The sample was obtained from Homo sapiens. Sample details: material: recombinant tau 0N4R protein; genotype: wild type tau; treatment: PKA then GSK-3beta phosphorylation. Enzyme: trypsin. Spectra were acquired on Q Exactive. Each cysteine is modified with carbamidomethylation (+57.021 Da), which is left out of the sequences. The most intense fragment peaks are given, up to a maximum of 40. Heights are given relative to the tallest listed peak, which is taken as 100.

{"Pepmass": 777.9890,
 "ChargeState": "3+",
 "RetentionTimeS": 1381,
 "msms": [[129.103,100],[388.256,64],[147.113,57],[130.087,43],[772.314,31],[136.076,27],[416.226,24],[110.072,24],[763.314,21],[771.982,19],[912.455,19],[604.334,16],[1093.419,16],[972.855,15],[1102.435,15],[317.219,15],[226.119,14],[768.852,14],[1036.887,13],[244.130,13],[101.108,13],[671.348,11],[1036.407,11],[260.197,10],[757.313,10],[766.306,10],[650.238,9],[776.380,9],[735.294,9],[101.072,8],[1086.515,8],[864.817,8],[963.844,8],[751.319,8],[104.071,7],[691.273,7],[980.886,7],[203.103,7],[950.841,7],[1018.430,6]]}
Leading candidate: KDQGGYTMHQDQEGDTDAGLK + a calcium ion in place of two protons (+37.947 Da) (site open), fairly confident
From protein: Microtubule-associated protein tau (MAPT, P10636); Location: 24-44; Protein's organism: Homo sapiens; Observed mass: 2330.945 Da
Peak assignments:
- Imm-Q, 101.072
- a1, 101.108
- Imm-H, 110.072
- y1-H2O, 129.103
- y1-NH3, 130.087
- Imm-Y, 136.076
- y1, 147.113
- b2-H2O, 226.119
- b2, 244.130
- y2, 260.197
- y3, 317.219
- y4, 388.256
- y6, 604.334
- b11²⁺, 650.238
- y20³⁺, 735.294
- parent-H2O³⁺, 771.982
- parent-NH3³⁺, 772.314
- y8, 776.380
- b15²⁺, 864.817
- b17-H2O²⁺, 963.844
- b17²⁺, 972.855
- y18²⁺, 980.886
- y19-NH3²⁺, 1036.407
- b19²⁺, 1036.887
- b20²⁺, 1093.419
- y20²⁺, 1102.435